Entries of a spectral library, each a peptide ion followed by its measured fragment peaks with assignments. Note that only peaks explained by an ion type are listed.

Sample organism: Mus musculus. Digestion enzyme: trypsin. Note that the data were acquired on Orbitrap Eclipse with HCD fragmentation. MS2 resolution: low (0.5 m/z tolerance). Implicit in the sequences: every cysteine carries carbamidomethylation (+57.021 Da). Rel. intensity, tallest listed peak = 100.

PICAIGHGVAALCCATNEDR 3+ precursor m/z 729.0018
183.18   22 = a2
211.16   18 = b2
371.18   13 = b3
403.77   34 = b8^2
488.65   38 = b10^2
705.33   42 = y6
749.32   15 = b7
787.45   16 = y14^2
865.35   61 = y7
907.83   13 = y17^2
988.01   100 = y18^2
1025.37   68 = y8
1026.26   13 = y8 13C
1047.62   29 = b11
1048.54   13 = b11 13C
ID confidence: high

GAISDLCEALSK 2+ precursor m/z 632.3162
234.21   10 = y2
242.17   12 = b3
347.20   4 = y3
418.21   8 = y4
547.28   7 = y5
568.16   11 = y10^2
707.45   27 = y6
820.45   16 = y7
935.47   31 = y8
1004.51   8 = y9-H2O
1022.51   100 = y9
1023.50   7 = y9 13C
ID confidence: high

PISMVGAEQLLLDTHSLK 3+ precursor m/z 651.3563
183.16   100 = a2
260.02   25 = y2
298.21   30 = b3
585.28   39 = y5 or b6
656.29   42 = b7
700.40   46 = y6
813.39   70 = y7
871.39   64 = y16^2
913.42   40 = b9
926.48   51 = y8
1026.58   29 = b10
1039.63   28 = y9
ID confidence: high